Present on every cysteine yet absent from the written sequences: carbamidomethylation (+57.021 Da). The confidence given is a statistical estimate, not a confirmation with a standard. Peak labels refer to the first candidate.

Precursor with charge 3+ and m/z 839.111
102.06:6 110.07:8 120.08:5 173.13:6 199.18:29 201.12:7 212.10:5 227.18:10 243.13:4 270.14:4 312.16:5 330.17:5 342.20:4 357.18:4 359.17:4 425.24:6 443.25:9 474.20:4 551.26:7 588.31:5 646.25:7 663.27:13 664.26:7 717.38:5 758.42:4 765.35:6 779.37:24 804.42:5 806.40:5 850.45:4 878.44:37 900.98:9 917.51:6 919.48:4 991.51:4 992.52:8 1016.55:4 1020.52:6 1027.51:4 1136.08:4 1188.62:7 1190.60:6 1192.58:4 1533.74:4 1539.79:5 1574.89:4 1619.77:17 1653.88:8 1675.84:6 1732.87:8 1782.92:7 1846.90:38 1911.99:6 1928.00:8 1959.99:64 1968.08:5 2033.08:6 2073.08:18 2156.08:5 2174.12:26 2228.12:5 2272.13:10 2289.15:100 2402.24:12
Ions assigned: 1027.51: y9; 1619.77: y14; 1732.87: y15; 1846.90: y16; 1959.99: y17; 2073.08: y18; 2174.12: y19; 2289.15: y20; 2402.24: y21; 227.18: b2; 342.20: b3; 443.25: b4; 2272.13: y20-NH3; 1136.08: y20-H2O++; 425.24: b4-H2O; 199.18: a2; 173.13: LS-CO internal; 201.12: LS internal; 243.13: EL internal; 312.16: IDT-H2O internal; 330.17: IDT internal; 102.06: E immonium; 120.08: F immonium
Assignment: IIDTLINLSSFRDELGENNVPR
Est. probability: 90%
Calculated monoisotopic mass: 2514.3078 Da | Protein: Uncharacterized protein (Tb08.4A8.650, Q57UV8) | Protein positions: 339-360 | Precursor neutral mass: 2514.311 Da

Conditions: Organism: Trypanosoma brucei. Sample details: material: cells; time: bloodstream form. The proteins had been digested by trypsin. The experiment used Q Exactive as its mass spectrometer. These are deconvoluted peaks, so an ion of higher charge, the precursor included, can appear at its 1+ m/z.